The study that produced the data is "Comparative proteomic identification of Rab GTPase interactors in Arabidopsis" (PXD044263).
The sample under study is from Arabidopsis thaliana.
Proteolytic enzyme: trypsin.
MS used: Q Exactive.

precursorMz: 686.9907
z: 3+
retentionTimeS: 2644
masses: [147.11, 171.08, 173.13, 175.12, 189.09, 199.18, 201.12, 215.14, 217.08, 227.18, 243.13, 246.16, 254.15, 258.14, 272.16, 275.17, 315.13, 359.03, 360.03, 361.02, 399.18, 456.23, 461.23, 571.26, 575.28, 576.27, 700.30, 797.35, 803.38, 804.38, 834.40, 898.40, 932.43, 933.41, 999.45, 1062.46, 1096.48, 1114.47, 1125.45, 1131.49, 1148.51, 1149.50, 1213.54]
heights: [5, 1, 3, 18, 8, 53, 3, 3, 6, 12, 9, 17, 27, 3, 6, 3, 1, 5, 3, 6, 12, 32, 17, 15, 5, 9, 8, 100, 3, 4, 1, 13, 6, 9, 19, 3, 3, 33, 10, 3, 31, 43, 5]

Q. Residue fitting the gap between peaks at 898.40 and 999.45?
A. Taking the difference yields 101.05, in agreement with threonine (T), residue mass 101.05.

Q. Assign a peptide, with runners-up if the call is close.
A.
1. ASLLETSGSVDTTPEDSGHR 99%

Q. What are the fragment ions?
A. {"175.12": "y1", "456.23": "y4", "571.26": "y5", "700.30": "y6", "797.35": "y7", "399.18": "y7^2+", "898.40": "y8", "999.45": "y9", "1114.47": "y10", "1213.54": "y11", "272.16": "b3", "254.15": "b3-H2O", "171.08": "internal TS-H2O", "173.13": "internal SL-CO", "189.09": "internal TS", "199.18": "internal LL-CO", "201.12": "internal SL", "215.14": "internal LE-CO", "217.08": "internal DT", "227.18": "internal LL", "243.13": "internal LE"}